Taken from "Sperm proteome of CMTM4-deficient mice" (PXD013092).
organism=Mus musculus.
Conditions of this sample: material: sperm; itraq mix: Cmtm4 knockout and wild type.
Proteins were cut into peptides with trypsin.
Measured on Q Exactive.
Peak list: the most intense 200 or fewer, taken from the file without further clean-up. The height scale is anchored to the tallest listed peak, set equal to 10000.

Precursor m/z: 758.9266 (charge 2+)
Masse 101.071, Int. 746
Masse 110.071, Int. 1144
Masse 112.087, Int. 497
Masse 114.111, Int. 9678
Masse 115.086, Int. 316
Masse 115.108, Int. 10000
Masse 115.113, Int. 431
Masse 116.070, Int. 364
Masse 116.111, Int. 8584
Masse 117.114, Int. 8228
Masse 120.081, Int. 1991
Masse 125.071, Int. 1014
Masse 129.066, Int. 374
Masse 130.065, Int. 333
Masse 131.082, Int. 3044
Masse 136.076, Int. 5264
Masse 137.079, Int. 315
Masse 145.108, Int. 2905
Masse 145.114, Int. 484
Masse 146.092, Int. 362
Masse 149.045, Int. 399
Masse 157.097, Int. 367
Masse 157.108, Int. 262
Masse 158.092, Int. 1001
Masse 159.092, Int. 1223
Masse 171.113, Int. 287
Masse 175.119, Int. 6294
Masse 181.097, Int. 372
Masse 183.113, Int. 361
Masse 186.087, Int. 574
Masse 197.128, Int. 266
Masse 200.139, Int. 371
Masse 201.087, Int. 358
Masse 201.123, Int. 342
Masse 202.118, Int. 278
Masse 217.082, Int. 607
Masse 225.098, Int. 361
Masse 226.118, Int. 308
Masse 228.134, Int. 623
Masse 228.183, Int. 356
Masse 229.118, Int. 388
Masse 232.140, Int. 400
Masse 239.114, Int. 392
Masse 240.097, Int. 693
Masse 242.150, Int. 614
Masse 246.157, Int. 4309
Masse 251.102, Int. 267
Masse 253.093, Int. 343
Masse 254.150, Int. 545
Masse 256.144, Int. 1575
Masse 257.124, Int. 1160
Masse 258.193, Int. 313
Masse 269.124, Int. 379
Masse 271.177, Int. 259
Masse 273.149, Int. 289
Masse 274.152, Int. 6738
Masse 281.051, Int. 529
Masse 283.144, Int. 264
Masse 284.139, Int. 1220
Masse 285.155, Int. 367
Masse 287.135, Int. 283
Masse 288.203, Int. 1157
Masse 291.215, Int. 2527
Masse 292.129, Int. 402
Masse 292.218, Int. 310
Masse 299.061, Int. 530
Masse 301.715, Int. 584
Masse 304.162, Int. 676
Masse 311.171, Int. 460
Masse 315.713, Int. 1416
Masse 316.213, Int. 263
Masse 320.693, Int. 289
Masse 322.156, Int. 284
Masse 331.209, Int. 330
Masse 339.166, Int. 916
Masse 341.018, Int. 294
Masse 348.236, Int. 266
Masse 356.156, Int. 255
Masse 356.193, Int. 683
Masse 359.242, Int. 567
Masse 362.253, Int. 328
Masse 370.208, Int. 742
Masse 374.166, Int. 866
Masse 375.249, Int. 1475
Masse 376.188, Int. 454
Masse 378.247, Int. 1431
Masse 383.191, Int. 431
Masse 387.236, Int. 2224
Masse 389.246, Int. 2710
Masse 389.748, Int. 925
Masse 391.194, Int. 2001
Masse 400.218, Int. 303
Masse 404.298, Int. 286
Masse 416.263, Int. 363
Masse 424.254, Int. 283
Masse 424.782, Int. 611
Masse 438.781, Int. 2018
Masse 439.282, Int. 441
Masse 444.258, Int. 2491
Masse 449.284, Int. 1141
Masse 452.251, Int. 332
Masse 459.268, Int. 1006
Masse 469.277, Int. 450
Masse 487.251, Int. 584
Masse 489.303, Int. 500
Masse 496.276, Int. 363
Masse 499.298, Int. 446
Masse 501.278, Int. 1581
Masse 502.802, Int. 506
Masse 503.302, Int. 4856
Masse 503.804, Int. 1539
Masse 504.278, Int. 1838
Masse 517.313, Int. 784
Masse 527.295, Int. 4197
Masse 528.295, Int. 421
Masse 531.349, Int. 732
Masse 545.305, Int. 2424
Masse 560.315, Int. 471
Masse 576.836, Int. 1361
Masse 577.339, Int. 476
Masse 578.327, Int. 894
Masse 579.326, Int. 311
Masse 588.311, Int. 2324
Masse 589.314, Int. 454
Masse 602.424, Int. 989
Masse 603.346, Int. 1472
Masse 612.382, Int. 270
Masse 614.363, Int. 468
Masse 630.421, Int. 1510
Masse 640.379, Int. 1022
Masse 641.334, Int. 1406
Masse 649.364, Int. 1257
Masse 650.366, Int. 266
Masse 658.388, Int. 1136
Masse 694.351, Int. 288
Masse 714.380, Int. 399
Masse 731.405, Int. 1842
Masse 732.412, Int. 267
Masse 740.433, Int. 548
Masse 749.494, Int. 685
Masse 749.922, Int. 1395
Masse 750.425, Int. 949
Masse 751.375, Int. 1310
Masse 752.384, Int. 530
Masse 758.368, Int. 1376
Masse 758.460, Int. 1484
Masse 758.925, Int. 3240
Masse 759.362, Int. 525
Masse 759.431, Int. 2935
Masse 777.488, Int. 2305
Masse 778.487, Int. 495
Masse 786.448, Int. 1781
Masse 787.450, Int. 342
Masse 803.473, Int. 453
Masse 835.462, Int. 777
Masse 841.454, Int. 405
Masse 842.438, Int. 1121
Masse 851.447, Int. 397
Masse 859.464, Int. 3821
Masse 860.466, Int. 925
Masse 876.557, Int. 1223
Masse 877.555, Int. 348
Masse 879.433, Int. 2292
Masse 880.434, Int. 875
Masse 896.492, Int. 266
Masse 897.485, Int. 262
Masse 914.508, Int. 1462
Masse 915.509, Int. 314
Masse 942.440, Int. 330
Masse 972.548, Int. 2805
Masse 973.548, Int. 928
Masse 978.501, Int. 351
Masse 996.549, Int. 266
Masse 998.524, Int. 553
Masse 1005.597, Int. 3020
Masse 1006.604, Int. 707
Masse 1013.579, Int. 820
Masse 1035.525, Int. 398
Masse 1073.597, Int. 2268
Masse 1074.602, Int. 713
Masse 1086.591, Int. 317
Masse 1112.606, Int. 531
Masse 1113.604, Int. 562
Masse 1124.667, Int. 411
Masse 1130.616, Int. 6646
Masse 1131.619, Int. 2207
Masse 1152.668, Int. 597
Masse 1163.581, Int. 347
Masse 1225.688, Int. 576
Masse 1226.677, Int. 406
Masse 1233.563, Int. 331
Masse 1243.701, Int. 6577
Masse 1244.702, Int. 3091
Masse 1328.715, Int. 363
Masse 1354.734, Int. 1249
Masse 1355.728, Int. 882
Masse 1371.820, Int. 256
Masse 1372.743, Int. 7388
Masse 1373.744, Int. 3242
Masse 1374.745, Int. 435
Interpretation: (itraq4)-ELGTIQQVISER 0.99
Modifications: an iTRAQ 4-plex tag on the N-terminus
Elemental formula: C62[13C]3H113N18[15N]O22
Monoisotopic mass: 1515.8379 Da
Precursor mass error: +0.5 ppm
Bonds covered: 11 of 11
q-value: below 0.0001
Protein: Collagen alpha-3(VI) chain (Col6a3, E9PWQ3)
Organism: Mus musculus
Measured neutral mass: 1515.839 Da
Annotation: immonium Q 101.071; immonium R-17 112.087; tag reporter 114.111; tag reporter 115.108; tag reporter 115.113; tag reporter 116.111; tag reporter 117.114; whole tag 145.108; y1-18 157.108; y1-17 158.092; LG internal 171.113; y1 175.119; IS-18 internal 183.113; QV-28 internal 200.139; IS internal 201.123; SE internal 217.082; QV internal 228.134; IQ internal 242.150; a1 246.157; QQ internal 257.124; b1 274.152; y2-17 287.135; y2 304.162; QQV internal 356.193; a2 359.242; IQQ internal 370.208; y3-17 374.166; b2 387.236; y3 391.194; GTIQ internal 400.218; a3 416.263; b3 444.258; IQQV internal 469.277; y4-17 487.251; y4 504.278; a4 517.313; b4-18 527.295; b4-18 13C 528.295; b4 545.305; y5 603.346; b5-18 640.379; b5 658.388; y6-17 714.380; y6 731.405; y6 13C 732.412; precursor-18^2 749.922; precursor-18^2 13C 750.425; precursor^2 758.925; precursor^2 13C 759.431; b6 786.448; b6 13C 787.450; y7-18 841.454; y7-17 842.438; y7 859.464; y7 13C 860.466; b7-18 896.492; b7 914.508; b7 13C 915.509; y8 972.548; y8 13C 973.548; b8-17 996.549; b8 1013.579; y9 1073.597; y9 13C 1074.602; y10-18 1112.606; y10-18 13C 1113.604; y10 1130.616; y10 13C 1131.619; y11-18 1225.688; y11 1243.701; y11 13C 1244.702